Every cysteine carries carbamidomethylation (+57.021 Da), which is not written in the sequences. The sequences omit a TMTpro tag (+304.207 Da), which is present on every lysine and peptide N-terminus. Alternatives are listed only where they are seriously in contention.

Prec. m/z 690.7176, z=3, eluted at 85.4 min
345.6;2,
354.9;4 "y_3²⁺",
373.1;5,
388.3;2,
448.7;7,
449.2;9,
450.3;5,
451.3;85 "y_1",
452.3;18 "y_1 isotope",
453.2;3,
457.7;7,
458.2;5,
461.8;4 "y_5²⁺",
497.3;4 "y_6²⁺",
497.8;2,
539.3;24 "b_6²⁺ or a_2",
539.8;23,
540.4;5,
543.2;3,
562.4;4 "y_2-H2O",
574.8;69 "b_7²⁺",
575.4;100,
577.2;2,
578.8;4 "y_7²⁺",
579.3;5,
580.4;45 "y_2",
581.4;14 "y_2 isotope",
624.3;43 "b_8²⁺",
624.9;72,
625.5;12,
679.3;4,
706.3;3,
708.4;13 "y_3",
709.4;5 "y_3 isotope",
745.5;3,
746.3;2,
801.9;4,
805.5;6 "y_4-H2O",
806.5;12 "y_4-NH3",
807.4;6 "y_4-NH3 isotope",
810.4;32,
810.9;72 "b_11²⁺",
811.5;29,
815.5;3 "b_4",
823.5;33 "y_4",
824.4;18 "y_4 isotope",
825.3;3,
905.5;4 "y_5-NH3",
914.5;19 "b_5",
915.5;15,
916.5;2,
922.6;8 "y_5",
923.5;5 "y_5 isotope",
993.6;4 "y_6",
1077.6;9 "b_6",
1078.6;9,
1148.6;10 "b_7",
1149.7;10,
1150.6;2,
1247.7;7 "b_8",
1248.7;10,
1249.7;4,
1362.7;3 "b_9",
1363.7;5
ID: YVFTVYAVDQEK
P(correct): 99%
Runners-up: none
PTMs: only the fixed ones
Theoretical neutral mass: 2069.1330 Da
Share of listed intensity explained: 58%
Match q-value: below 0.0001
Source protein: Phospholipid-binding protein (KY5_1697, A0A291Q5F3)
Protein positions: 132-143
Organism: Streptomyces formicae
Measured neutral mass: 2069.131 Da
Order not fixed by the main ion series: Y1-T4

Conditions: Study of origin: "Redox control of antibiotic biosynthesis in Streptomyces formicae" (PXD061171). The biological material was derived from Streptomyces formicae. Recorded for this sample: material: whole-cell biomass; medium: SFM agar; time: 5 days growth. Protein cleavage by trypsin. Acquisition details: instrument Orbitrap Eclipse, fragmentation CID. Fragment tolerance: 0.5 m/z.